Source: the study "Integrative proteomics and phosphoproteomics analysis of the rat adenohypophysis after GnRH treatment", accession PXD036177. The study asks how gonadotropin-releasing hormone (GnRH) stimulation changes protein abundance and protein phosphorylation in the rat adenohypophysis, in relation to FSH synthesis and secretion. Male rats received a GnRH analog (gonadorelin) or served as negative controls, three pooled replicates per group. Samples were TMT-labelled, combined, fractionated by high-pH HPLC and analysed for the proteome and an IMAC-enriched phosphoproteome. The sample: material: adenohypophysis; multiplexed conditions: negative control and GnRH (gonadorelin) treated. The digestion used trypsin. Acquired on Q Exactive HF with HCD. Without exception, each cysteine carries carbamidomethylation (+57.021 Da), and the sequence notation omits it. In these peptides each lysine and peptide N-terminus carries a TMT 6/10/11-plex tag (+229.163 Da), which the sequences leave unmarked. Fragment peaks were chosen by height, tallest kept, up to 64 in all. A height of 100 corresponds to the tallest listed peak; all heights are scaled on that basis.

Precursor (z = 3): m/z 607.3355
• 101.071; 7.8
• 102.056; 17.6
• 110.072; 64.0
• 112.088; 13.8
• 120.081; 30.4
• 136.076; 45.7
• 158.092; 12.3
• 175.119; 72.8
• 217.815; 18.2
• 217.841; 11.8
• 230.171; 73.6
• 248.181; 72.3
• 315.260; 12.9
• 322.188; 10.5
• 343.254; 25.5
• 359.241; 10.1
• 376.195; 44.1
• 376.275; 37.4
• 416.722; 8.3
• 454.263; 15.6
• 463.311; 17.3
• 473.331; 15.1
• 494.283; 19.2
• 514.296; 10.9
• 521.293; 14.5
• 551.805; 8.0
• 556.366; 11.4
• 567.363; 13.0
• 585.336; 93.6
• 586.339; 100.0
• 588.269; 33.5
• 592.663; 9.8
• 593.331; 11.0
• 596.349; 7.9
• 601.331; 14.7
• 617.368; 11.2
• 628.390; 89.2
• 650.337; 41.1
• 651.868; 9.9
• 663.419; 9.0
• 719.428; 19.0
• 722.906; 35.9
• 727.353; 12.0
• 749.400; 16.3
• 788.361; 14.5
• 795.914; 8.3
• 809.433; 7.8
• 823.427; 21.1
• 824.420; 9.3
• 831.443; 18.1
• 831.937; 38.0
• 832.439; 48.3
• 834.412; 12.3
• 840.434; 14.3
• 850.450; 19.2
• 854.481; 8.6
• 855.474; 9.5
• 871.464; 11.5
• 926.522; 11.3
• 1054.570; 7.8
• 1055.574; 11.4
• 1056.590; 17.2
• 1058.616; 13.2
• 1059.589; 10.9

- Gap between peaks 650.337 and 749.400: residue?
  The residue matching the gap of 99.063 is valine (V), residue mass 99.068.

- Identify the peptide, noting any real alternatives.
  GSFEVTLLRPDNSR
Conf.: secure, 99%

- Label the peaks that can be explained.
  230.171 (cleaved tag); 175.119 (y1); 832.439 (b6-H2O); 376.195 (y3); 650.337 (b4); 722.906 (b11++); 588.269 (y5); 120.081 (imm F); 850.450 (b6); 102.056 (imm E); 749.400 (b5); 601.331 (prec-H2O+++); 521.293 (b3); 840.434 (y7-NH3); 112.088 (imm R-NH3); 1058.616 (b8-H2O); 158.092 (y1-NH3); 727.353 (y6-NH3); 1054.570 (y9-NH3)

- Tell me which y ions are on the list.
  y1, y3 and y5.

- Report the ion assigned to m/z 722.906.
  The ion b11++ gives the peak at m/z 722.906; it corresponds to the first 11 residues (GSFEVTLLRPD), charge 2+.